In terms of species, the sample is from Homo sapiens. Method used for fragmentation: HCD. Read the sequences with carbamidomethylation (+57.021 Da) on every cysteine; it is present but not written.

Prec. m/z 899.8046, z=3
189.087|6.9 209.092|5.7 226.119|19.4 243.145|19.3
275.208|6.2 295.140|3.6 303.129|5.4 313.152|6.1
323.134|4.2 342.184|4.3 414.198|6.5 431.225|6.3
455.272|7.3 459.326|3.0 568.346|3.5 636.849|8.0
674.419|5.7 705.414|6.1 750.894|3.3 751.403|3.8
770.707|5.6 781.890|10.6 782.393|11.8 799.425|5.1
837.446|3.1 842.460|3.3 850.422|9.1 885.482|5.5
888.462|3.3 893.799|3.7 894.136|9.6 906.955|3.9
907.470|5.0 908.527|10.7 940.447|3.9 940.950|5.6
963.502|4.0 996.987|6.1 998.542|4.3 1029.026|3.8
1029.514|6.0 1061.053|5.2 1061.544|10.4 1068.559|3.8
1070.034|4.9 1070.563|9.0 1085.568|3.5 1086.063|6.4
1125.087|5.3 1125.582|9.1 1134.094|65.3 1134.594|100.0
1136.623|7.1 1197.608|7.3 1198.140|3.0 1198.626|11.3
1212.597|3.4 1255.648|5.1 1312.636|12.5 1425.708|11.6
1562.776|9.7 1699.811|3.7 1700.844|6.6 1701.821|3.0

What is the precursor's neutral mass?
2696.392 Da = 3 × (m/z − 1.00728).

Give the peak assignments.
275.208 [y2], 459.326 [y4], 674.419 [y6], 908.527 [y8], 1068.559 [y9], 1197.608 [y10], 1312.636 [y11], 1425.708 [y12], 1562.776 [y13], 781.890 [y13++], 1699.811 [y14], 850.422 [y14++], 906.955 [y15++], 963.502 [y16++], 1029.026 [y17++], 1085.568 [y18++], 1134.094 [y19++], 1198.140 [y20++], 189.087 [b2], 303.129 [b3], 431.225 [b4], 885.482 [b8], 636.849 [b11++], 750.894 [b13++], 1125.087 [y19-H2O++], 1125.582 [y19-NH3++], 414.198 [b4-NH3], 1255.648 [b11-NH3], 893.799 [p-H2O+++], 894.136 [p-NH3+++], 243.145 [int NK], 342.184 [int PLM], 705.414 [int PLMIIH], 751.403 [b13++ isotope], 782.393 [y13++ isotope], 1086.063 [y18++ isotope], 1134.594 [y19++ isotope]

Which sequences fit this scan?
TSNKPLMIIHHLDECPHSQALKK (prob. 99%)

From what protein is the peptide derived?
Anterior gradient protein 2 homolog (AGR2, O95994), residues 67 to 89.

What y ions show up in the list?
y2, y4, y6, y8, y9, y10, y11, y12, y13, y14, y15, y16, y17, y18, y19 and y20.

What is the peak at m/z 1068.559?
Peak m/z 1068.559 -> y9: the last 9 residues (CPHSQALKK), charge 1+.

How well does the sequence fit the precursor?
m/z calculated: 899.8036. Resulting error: +1.1 ppm.